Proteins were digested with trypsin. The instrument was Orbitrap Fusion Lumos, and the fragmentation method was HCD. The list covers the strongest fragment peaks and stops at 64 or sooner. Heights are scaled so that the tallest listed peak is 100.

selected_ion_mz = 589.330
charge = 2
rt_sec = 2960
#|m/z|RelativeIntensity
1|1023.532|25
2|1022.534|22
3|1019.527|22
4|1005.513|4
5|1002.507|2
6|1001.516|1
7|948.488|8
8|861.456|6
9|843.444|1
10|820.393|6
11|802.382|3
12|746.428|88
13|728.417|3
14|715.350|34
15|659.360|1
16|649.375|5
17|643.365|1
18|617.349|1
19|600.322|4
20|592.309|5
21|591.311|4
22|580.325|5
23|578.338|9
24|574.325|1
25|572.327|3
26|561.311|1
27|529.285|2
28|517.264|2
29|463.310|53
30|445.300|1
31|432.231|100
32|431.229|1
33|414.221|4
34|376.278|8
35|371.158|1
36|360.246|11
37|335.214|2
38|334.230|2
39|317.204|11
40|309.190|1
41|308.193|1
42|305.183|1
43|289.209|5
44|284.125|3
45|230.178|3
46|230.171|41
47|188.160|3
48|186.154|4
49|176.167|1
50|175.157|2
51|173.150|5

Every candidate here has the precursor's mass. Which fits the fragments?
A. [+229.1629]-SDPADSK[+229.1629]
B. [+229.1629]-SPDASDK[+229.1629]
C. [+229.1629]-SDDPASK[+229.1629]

[+229.1629]-SDPADSK[+229.1629] (A).

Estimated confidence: 99%
Fragment assignments: 230.171 -> cleaved tag | 284.125 -> internal DPA | 289.209 -> a1 | 317.204 -> b1 | 371.158 -> internal PADS | 376.278 -> y1 | 414.221 -> b2-H2O | 431.229 -> y6^2 | 432.231 -> b2 | 445.300 -> y2-H2O | 463.310 -> y2 | 529.285 -> b3 | 561.311 -> y3-NH3 | 572.327 -> a4 | 578.338 -> y3 | 580.325 -> precursor-H2O^2 | 600.322 -> b4 | 649.375 -> y4 | 715.350 -> b5 | 728.417 -> y5-H2O | 746.428 -> y5 | 802.382 -> b6 | 843.444 -> y6-H2O | 861.456 -> y6